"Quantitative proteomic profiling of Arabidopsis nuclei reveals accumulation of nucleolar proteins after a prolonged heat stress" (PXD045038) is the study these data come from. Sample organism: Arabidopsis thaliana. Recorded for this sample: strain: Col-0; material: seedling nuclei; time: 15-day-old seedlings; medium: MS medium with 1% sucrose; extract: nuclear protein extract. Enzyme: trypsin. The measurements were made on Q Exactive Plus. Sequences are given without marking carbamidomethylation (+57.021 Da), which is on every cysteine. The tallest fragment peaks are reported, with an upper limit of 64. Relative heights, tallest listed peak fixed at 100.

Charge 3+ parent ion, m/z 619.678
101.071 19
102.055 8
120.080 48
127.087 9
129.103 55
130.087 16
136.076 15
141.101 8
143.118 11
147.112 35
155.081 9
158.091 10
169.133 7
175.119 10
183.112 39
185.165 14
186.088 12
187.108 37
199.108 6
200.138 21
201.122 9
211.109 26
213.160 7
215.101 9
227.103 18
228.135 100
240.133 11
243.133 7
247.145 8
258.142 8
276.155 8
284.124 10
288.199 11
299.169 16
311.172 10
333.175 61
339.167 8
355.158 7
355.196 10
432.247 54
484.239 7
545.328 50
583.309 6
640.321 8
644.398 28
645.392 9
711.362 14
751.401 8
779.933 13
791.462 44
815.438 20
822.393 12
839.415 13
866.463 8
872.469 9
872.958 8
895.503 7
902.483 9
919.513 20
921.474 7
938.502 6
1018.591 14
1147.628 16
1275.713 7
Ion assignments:
m/z 147.112: y1
m/z 276.155: y2
m/z 333.175: y3
m/z 432.247: y4
m/z 545.328: y5
m/z 644.398: y6
m/z 791.462: y7
m/z 919.513: y8
m/z 1018.591: y9
m/z 1147.628: y10
m/z 1275.713: y11
m/z 779.933: y14++
m/z 815.438: y15++
m/z 872.469: y16++
m/z 228.135: b2
m/z 299.169: b3
m/z 839.415: b8
m/z 938.502: b9
m/z 129.103: y1-H2O
m/z 130.087: y1-NH3
m/z 258.142: y2-H2O
m/z 902.483: y8-NH3
m/z 211.109: b2-NH3
m/z 339.167: b4-NH3
m/z 822.393: b8-NH3
m/z 921.474: b9-NH3
m/z 200.138: a2
m/z 127.087: int(GP-CO)
m/z 155.081: int(GP)
m/z 158.091: int(NA-CO)
m/z 185.165: int(VI-CO)
m/z 186.088: int(NA)
m/z 199.108: int(PE-CO)
m/z 213.160: int(VI)
m/z 227.103: int(PE)
m/z 247.145: int(FV)
m/z 284.124: int(GPE)
m/z 355.158: int(AGPE)
m/z 355.196: int(PEK)
m/z 484.239: int(PEKE)
m/z 583.309: int(PEKEV)
m/z 711.362: int(PEKEVQ)
m/z 101.071: imm Q
m/z 102.055: imm E
m/z 120.080: imm F
Suggested sequence: LNAGPEKEVQFVIVGEK
Confidence: very high
Calculated mass: 1856.0044 Da
Intensity explained: 80%
Cleavages seen: 14 of 16
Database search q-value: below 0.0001
Neutral mass: 1856.012 Da
Stretches of unproven order: G4-E6